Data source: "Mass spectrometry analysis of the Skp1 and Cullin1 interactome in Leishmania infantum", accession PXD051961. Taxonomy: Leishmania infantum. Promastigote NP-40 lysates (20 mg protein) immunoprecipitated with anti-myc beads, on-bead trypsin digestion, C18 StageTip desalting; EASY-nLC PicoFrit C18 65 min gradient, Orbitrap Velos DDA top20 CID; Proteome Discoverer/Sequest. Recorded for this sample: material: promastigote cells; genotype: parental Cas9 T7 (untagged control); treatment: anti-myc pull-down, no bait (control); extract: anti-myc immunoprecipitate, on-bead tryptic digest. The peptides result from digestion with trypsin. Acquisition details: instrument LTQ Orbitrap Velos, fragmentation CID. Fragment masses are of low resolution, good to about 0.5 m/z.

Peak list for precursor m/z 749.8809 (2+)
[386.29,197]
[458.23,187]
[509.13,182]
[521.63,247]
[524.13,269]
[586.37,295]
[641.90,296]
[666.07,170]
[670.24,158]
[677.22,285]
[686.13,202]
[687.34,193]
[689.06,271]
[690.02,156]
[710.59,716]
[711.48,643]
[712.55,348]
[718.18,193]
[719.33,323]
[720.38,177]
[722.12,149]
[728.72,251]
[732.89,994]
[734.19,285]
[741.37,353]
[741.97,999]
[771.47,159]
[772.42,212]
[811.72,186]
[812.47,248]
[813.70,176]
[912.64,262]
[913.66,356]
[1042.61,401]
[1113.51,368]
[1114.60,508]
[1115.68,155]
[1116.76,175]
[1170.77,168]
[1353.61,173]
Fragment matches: 386.29 -> y4+; 710.59 -> y7+ +PAR; 811.72 -> y8+ +T; 912.64 -> y9+ +T; 521.63 -> y10++ +E; 1170.77 -> y11+ +E; 458.23 -> b4+; 1113.51 -> b10+; 670.24 -> b6-H2O+; 771.47 -> b7-H2O+; 772.42 -> b7-NH3+; 741.37 -> precursor-H2O++
Best match: [Acetyl]-SAQEETTPARPAAK (very strong, 99%)
Elemental formula: C62H103N19O24
Backbone bonds with an ion: 6 of 13
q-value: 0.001
From protein: Nuclear_segregation_protein_-_putative (LINF_320005100, A0A6L0XL78)
Species: Leishmania infantum